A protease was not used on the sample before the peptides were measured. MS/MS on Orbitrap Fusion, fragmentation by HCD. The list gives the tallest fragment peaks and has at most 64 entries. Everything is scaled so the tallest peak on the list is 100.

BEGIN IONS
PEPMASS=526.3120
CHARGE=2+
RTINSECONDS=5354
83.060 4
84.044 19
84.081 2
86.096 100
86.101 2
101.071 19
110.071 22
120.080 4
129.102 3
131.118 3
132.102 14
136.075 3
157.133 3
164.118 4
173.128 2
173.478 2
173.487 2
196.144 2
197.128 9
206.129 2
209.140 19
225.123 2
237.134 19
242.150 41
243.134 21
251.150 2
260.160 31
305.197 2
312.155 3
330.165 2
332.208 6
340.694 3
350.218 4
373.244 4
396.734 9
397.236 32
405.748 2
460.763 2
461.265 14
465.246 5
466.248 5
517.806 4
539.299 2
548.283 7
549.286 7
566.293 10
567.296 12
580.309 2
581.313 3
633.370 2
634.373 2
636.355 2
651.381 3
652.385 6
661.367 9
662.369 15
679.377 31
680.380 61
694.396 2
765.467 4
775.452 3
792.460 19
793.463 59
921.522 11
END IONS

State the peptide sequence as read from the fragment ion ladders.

The precursor, m/z 526.3120 with charge state 2+, has neutral mass 1050.609 Da.

Starting from water plus a proton (19.018), the y series reads from the C-terminus:
y1 132.102: +113.084 = L/I
y2 260.160: +128.058 = Q
y3 373.244: +113.084 = L/I
Spacing between the final y ion and MH+: 678.37 = unidentified residues

b-ion series, N-terminus onward, starting at 1.007 (a proton):
b2 237.134: +236.127 = maybe H + V; order not shown
b3 350.218: +113.084 = L/I
b4 465.246: +115.028 = D
b5 566.293: +101.047 = T
b6 679.377: +113.084 = L/I
b7 792.460: +113.083 = L/I
Subtract the last b ion from the whole peptide (MH+, less water): 241.15 = maybe L/I + Q; order not shown

From these steps alone: {236.127}LDTLLQL. L = Leu or Ile.

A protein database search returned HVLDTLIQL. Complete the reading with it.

236.127: HV, 236.127 by calculation
The whole peptide comes to 1050.607 Da, against 1050.609 measured.

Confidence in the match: 0.99
Fragment annotation:
84.044	imm(Q-NH3)
86.096	imm(L/I)
101.071	imm(Q)
110.071	imm(H)
132.102	y1
209.140	a2
237.134	b2
242.150	y2-H2O
243.134	y2-NH3
260.160	y2
312.155	LDT-H2O internal
330.165	LDT internal
332.208	b3-H2O
350.218	b3
373.244	y3
396.734	b7²⁺
460.763	b8²⁺
465.246	b4
548.283	b5-H2O
566.293	b5
651.381	a6
661.367	b6-H2O
679.377	b6
792.460	b7